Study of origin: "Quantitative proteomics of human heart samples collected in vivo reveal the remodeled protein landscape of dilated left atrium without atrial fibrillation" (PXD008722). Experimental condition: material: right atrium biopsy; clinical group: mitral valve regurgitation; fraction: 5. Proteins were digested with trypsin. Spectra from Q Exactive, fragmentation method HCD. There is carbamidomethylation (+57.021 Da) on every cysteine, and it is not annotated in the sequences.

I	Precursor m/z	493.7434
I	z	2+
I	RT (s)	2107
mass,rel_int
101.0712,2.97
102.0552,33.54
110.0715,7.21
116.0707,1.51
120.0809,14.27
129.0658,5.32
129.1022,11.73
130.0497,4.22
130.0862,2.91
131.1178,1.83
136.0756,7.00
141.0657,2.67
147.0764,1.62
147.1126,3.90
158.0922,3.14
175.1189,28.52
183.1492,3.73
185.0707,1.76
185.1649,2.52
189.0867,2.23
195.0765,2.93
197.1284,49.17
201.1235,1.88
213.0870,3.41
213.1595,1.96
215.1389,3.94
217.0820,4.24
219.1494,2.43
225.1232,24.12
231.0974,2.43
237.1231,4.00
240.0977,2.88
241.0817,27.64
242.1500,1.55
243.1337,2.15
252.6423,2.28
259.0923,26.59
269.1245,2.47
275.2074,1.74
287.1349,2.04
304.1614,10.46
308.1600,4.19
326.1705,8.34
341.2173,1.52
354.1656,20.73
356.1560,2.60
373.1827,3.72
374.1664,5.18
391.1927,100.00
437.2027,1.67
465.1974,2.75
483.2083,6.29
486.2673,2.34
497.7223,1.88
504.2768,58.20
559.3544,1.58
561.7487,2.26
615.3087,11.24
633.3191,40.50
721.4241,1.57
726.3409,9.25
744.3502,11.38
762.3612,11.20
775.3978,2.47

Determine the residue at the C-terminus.
Arginine, i.e. R.

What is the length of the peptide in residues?
Residue count: 8.

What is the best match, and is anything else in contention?
[Gln->pyro-Glu]-QITEEVER
Reliability: probable, 90%

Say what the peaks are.
y1 175.1189
y2 304.1614
y6 762.3612
b2 225.1232
b3 326.1705
y1-NH3 158.0922
y2-NH3 287.1349
y6-H2O 744.3502
b3-H2O 308.1600
b4-H2O 437.2027
a2 197.1284
imm. Q 101.0712
imm. E 102.0552

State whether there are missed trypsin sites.
Count: 0.